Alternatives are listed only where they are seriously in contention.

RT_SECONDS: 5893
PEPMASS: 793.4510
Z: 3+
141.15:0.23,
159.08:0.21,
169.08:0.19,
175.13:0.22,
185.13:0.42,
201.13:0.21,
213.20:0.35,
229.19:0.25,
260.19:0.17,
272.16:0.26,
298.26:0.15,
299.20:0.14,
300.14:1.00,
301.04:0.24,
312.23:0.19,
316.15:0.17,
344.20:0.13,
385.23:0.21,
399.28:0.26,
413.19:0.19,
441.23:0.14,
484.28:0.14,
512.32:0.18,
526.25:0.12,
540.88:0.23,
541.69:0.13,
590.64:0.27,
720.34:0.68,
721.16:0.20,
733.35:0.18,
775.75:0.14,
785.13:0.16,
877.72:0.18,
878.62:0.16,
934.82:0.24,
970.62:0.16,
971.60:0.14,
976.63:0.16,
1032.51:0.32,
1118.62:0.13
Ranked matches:
#1 LADLVLWEPAFFGVRPHAVIK	0.90
Calculated monoisotopic mass: 2377.3311 Da | Mass error: +0.0 ppm | Share of listed intensity explained: 41% | Source protein: Urease subunit alpha (ureC, A0QYE0) | Taxon: Mycolicibacterium smegmatis | Observed mass: 2377.331 Da | Order not fixed by the main ion series: L1-A2, W7-E8, P9-F12, G13-V19, I20-K21
Assigned peaks:
b3: 300.14
y13 2+: 720.34
b2: 185.13
a3: 272.16
immonium W: 159.08
a4: 385.23
b4: 413.19
y15 2+: 877.72
b5: 512.32
y2: 260.19
y9: 976.63
a5: 484.28

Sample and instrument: The sample was taken from Mycolicibacterium smegmatis. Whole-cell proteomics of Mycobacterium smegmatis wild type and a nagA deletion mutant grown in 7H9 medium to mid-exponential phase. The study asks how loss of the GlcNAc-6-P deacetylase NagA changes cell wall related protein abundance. Conditions of this sample: material: whole cells; medium: Middlebrook 7H9; time: mid-exponential phase (OD600 0.8); genotype: wild type. The peptides result from digestion with trypsin. Source instrument: Orbitrap Fusion. Fragments were measured at unit resolution, so match them within 0.5 m/z.